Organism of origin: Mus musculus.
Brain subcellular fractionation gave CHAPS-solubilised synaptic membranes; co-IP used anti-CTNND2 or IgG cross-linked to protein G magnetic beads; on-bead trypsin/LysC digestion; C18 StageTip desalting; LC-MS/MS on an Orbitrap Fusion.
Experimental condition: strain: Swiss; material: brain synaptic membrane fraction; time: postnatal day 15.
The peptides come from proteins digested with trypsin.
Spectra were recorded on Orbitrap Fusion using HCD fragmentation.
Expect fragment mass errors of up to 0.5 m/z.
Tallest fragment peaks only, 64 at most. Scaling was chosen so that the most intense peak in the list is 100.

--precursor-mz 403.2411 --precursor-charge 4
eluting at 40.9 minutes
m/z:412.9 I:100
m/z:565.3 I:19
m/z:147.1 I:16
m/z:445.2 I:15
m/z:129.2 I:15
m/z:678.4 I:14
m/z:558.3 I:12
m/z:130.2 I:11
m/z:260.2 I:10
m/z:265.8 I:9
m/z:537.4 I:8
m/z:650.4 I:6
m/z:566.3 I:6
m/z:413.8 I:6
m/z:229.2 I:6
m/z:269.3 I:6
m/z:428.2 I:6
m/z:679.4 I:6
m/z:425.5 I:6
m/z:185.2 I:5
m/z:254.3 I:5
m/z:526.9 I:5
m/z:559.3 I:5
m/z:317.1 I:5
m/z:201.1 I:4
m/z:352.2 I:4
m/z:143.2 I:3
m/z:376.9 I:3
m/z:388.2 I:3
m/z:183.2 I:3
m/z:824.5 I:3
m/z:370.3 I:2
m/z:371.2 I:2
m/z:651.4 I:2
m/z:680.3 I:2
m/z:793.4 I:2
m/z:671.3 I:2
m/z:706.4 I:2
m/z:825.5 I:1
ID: KMQGILDPRPTIIK
Assignment confidence: confident, 99%
Competing matches: -
Modified residues: none | Elemental formula: C72H128N20O19S | Precursor mass error: -2.0 ppm | Explained intensity: 57% | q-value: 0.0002 | Protein: Gephyrin (Gphn, Q8BUV3) | Organism: Mus musculus | Neutral mass: 1608.935 Da | Order not shown by the fragments: K1-Q3, P8-I13
Peak identities:
y7++ 412.9
y1 147.1
b4 445.2
y1-H2O 129.2
b5 558.3
y2 or b2 260.2
b4-NH3 428.2
y9++ 526.9
b5 iso1 559.3
b3 388.2
y7 824.5
b3-H2O 370.3
b6 671.3
y7 iso1 825.5